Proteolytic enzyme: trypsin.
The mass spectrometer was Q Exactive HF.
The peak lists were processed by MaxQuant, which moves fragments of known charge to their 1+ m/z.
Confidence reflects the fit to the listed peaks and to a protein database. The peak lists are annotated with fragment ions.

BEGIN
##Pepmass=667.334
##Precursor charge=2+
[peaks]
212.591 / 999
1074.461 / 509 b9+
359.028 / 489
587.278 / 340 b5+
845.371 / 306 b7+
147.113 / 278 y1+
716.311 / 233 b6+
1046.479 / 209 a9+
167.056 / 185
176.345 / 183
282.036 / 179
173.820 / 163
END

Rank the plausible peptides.
VRESDEETQIK
Reliability: confident, 99%
Also possible: nothing close

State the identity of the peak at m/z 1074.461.
m/z 1074.461 is b9+: the first 9 residues (VRESDEETQ), charge 1+.